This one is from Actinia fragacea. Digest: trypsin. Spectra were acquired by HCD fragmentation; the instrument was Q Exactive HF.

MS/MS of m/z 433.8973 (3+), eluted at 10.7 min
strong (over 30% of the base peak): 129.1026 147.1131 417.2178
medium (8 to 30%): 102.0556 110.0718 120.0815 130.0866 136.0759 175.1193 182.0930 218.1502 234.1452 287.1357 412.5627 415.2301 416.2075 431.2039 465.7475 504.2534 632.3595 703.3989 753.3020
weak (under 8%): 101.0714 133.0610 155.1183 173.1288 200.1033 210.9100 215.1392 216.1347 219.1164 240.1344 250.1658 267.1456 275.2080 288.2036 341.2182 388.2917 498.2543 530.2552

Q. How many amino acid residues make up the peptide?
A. 11 residues.

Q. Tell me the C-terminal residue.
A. Lysine (K)

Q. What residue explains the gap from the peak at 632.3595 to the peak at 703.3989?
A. Observed 71.0394, residue mass 71.0371, matched to alanine (A).

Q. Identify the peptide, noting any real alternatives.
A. M[Oxidation]VNHVADELKK
ID confidence: good

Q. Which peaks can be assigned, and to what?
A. 102.0556 immonium E; 110.0718 immonium H; 129.1026 y1-H2O; 130.0866 y1-NH3; 147.1131 y1; 219.1164 a2; 250.1658 y4-H2O++; 275.2080 y2; 388.2917 y3; 412.5627 parent-CH4SO+++; 632.3595 y5; 703.3989 y6